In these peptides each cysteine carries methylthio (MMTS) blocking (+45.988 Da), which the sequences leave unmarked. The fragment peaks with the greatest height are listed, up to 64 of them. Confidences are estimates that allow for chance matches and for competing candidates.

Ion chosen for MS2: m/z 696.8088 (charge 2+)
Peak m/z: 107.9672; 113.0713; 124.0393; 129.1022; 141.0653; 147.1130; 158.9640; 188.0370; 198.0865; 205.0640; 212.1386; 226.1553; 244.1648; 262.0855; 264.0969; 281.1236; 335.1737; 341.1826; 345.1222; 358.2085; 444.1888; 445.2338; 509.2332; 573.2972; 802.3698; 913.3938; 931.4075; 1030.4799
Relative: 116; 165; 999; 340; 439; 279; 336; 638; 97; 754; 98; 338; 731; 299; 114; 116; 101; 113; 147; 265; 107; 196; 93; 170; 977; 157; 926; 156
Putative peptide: GM(+15.99)GTVEGGDQSNPK
P(correct): 99%
PTMs: oxidation on M2; Formula: C54H89N17O24S; Theoretical neutral mass: 1391.5987 Da; Precursor error: +3.1 ppm; Backbone bonds with an ion: 9 of 13; From protein: Treacle protein (TCOF1, Q13428); Protein's organism: Homo sapiens
Peak identities:
y1-H2O	129.1022
b2-CH4SO	141.0653
y1	147.1130
b3-CH4SO	198.0865
b2	205.0640
y2-H2O	226.1553
y2	244.1648
b3	262.0855
y3-NH3	341.1826
b4-H2O	345.1222
y3	358.2085
b5-H2O	444.1888
y5	573.2972
y8	802.3698
y9-H2O	913.3938
y9	931.4075
y10	1030.4799

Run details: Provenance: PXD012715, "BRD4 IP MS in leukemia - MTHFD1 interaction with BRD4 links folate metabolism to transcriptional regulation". Sampled organism(s): Homo sapiens. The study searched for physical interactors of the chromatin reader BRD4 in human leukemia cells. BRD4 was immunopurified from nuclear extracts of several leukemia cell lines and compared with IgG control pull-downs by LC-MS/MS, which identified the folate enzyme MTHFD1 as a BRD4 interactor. The sample: material: nuclear extract of leukemia cells; treatment: IgG control pull-down; extract: BRD4 immunopurification, on-bead digest. The proteins had been digested by trypsin. Acquisition: HCD on Q Exactive.